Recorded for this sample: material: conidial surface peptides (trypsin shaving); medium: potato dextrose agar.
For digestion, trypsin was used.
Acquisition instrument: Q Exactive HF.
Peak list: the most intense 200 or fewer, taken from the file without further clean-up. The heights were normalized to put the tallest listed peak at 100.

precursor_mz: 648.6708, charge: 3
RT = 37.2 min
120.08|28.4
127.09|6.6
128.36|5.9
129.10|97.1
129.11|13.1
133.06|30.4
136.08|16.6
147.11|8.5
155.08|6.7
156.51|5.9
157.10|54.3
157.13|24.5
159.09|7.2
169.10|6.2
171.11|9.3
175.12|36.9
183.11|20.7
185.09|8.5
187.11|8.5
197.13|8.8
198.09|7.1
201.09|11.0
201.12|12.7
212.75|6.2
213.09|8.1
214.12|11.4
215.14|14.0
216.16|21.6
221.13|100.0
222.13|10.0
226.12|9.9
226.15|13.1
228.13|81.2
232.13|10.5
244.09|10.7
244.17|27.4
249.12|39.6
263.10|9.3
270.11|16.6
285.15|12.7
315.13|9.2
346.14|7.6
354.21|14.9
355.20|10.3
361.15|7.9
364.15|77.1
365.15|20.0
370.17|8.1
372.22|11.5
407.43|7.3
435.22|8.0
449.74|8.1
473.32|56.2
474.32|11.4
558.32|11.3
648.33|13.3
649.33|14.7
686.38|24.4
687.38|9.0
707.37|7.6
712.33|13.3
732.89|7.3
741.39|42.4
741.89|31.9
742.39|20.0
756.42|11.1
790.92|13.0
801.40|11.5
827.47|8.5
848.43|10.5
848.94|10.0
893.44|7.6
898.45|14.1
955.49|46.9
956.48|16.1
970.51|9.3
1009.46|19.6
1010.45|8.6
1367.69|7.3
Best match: TFDVPSGGAERAPADKAVR [90%]
Modified residues: none; Elemental formula: C83H134N26O28; Theoretical neutral mass: 1942.9861 Da; Precursor mass error: +2.3 ppm; Cleavages seen: 7 of 18; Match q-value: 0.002; Stretches of unproven order: T1-F2, P5-R11, P13-D15, K16-V18
Assignments: a2 = 221.13; b3 = 364.15; y4 = 473.32; y15++ = 741.39; b2 = 249.12; y1 = 175.12; y15++ M+1 = 741.89; F immonium = 120.08; b3 M+1 = 365.15; y15++ M+2 = 742.39; R immonium = 129.11; y16++ = 790.92; y4 M+1 = 474.32; y7 = 756.42; y17++ = 848.43; a2 M+1 = 222.13; y17++ M+1 = 848.94; internal-GGAE = 315.13; y8 = 827.47; internal-PSGGA = 370.17; b3-H2O = 346.14; y15-NH3++ = 732.89; y14-NH3 = 1367.69
Looks chimeric with: GVAIGPNGASVQPK, charge 2, m/z 647.86; its peaks: y1 = 147.11; b2 = 157.10; b3 = 228.13; y2 = 244.17; y3 = 372.22; y5 = 558.32; y7 = 686.38